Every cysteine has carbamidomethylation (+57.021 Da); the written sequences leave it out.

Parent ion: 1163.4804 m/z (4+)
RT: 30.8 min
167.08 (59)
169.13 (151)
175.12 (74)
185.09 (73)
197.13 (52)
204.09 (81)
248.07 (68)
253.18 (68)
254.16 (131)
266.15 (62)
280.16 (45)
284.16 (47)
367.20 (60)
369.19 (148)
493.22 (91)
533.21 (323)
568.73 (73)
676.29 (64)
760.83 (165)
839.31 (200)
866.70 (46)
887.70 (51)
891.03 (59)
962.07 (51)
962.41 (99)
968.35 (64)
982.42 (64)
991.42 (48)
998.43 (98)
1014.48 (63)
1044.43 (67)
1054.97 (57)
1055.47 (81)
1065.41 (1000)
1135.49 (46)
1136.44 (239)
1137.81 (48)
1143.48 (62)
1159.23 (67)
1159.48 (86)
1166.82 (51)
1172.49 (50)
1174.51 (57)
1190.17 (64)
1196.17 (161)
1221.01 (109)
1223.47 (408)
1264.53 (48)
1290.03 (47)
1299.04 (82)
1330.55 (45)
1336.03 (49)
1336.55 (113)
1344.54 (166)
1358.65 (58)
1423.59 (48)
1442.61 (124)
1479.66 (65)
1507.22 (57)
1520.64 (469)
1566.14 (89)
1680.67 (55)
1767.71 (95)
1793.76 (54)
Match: RPDFCPLQCPAHSHYELCGDSCPVSCPSLSAPEGCESACR
Reliability: high
Molecular formula: C189H288N58O66S7 | Share of listed intensity explained: 86% | Backbone bonds with an ion: 23 of 39 | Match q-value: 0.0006 | Measured neutral mass: 4649.892 Da
Fragment ions:
m/z 167.08: PS-18 internal
m/z 169.13: PV-28 internal
m/z 175.12: y1
m/z 185.09: PS internal
m/z 197.13: PV internal
m/z 248.07: SC internal
m/z 254.16: b2
m/z 266.15: PVS-18 internal
m/z 284.16: PVS internal
m/z 369.19: b3
m/z 493.22: y4
m/z 533.21: y9^2
m/z 568.73: y10^2
m/z 676.29: b5
m/z 760.83: y14^2
m/z 839.31: y7
m/z 962.07: b24^3
m/z 962.41: b24^3 M+1
m/z 968.35: y8
m/z 982.42: y18^2
m/z 998.43: b16^2
m/z 1014.48: b8
m/z 1044.43: b26^3
m/z 1054.97: b17^2
m/z 1055.47: b17^2 M+1
m/z 1065.41: y9
m/z 1136.44: y10
m/z 1143.48: b29^3
m/z 1159.23: precursor-17^4
m/z 1159.48: precursor-17^4 M+1
m/z 1172.49: b30^3
m/z 1174.51: b9
m/z 1196.17: b31^3
m/z 1221.01: b20^2
m/z 1223.47: y11
m/z 1264.53: b21^2
m/z 1336.03: b22-17^2
m/z 1336.55: y12
m/z 1344.54: b22^2
m/z 1423.59: y13
m/z 1442.61: b24^2
m/z 1479.66: b12
m/z 1520.64: y14
m/z 1566.14: b26^2
m/z 1680.67: y15
m/z 1767.71: y16
m/z 1793.76: b31^2

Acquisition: Protease used: trypsin. Precursors were fragmented using HCD.